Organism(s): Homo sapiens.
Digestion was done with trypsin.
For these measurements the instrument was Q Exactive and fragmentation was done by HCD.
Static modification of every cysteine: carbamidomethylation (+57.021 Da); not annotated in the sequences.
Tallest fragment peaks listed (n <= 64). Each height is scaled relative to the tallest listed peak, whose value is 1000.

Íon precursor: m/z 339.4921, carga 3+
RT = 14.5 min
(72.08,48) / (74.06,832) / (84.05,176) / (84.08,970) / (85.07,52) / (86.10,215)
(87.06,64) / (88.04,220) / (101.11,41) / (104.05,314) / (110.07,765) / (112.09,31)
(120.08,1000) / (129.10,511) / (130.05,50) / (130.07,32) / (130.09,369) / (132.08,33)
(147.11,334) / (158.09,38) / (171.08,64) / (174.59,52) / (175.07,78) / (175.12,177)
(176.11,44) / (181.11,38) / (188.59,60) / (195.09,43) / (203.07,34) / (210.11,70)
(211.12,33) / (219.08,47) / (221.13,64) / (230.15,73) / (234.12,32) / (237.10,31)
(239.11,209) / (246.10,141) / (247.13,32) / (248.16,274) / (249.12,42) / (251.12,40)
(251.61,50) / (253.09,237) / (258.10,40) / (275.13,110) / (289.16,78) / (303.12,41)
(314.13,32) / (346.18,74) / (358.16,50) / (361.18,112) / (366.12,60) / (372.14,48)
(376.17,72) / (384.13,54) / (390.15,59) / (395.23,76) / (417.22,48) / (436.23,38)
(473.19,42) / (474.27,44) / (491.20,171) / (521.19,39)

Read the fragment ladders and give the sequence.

The uncharged mass of the precursor at m/z 339.4921 (3+) is 1015.454 Da.

y ladder from the C-terminus, baseline water + proton = 19.018:
y1 147.11: +128.09 = K
y2 248.16: +101.05 = T
y3 395.23: +147.07 = F
Remainder from the last y ion to MH+: 621.23 = an unresolved gap

b series | from N-terminus | start H+ (1.007):
b2 239.11: +238.10 = perhaps H + T (order unknown)
b3 376.17: +137.06 = H
b4 491.20: +115.03 = D

Between the cleavages of b 491.20 and y 395.23, by the precursor mass: 131.04 = M

The steps fix {238.10}HDMFTK, where a mass stands for residues that they leave open.

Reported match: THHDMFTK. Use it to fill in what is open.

TH accounts for the 238.10 gap (calc. 238.107).
Total: 1015.455 Da calculated, 1015.454 Da from the precursor.

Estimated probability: 0.99
Fragment assignments: 147.11 (y1+); 74.06 (y1++); 248.16 (y2+); 395.23 (y3+); 239.11 (b2+); 376.17 (b3+); 188.59 (b3++); 491.20 (b4+); 246.10 (b4++); 129.10 (y1-H2O+); 130.09 (y1-NH3+); 230.15 (y2-H2O+); 358.16 (b3-H2O+); 473.19 (b4-H2O+); 237.10 (b4-H2O++); 211.12 (a2+); 221.13 (internal FT-CO); 247.13 (internal HH-CO); 249.12 (internal FT); 253.09 (internal HD); 275.13 (internal HH); 384.13 (internal HDM); 390.15 (internal HHD); 521.19 (internal HHDM); 84.08 (imm. K-NH3); 88.04 (imm. D); 101.11 (imm. K); 104.05 (imm. M); 110.07 (imm. H); 120.08 (imm. F)